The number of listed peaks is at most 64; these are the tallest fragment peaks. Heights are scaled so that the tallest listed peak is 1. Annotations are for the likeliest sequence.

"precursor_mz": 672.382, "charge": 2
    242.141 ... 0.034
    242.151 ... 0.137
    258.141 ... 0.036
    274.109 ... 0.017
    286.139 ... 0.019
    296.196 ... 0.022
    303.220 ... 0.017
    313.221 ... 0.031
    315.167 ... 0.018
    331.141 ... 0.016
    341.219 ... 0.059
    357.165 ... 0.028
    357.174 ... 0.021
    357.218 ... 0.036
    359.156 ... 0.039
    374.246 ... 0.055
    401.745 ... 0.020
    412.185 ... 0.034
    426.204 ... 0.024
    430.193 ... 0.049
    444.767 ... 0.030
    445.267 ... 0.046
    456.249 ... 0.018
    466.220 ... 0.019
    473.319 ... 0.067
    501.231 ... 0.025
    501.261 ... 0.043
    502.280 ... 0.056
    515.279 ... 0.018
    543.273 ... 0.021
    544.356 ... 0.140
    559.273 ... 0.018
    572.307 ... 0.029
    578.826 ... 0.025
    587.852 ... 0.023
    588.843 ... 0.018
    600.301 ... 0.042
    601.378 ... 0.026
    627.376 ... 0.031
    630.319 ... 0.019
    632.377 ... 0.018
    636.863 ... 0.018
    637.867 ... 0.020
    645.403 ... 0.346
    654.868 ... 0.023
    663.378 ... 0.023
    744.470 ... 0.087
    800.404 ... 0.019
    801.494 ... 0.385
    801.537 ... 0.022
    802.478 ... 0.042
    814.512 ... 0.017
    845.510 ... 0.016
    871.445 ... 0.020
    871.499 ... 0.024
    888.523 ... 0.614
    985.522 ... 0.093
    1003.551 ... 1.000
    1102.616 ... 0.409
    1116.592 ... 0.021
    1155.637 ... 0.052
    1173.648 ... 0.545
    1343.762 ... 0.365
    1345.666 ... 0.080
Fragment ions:
303.220: y2
374.246: y3
473.319: y4
544.356: y5
645.403: y6
744.470: y7
801.494: y8
888.523: y9
444.767: y9²⁺
1003.551: y10
502.280: y10²⁺
1102.616: y11
1173.648: y12
636.863: y13²⁺
242.151: b3
341.219: b4
456.249: b5
543.273: b6
600.301: b7
800.404: b9
871.445: b10
357.218: y3-NH3
871.499: y9-NH3
1155.637: y12-H2O
578.826: y12-NH3²⁺
313.221: a4
515.279: a6
663.378: precursor-H2O²⁺
1343.762: precursor
286.139: internal-AVD
359.156: internal-VDSG
Call: AVAVDSGVTAVAKR 99%
Modified residues: none
Formula: C57H102N18O19
Calculated monoisotopic mass: 1342.7569 Da
Explained intensity: 83%
Protein's organism: Escherichia coli
Neutral mass: 1342.749 Da
Order not shown by the fragments: K13-R14

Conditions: The study covers Saccharomyces cerevisiae and Escherichia coli str. K-12 substr. W3110. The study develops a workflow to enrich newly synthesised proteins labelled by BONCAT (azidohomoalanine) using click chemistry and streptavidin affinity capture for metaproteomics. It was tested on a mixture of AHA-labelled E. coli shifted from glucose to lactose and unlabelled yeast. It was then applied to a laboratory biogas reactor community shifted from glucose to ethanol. Sample details: extract: newly synthesised protein eluate (amino acid-blocked streptavidin beads). The sample was digested using trypsin. Instrument of acquisition: Bruker Daltonics timsTOF series.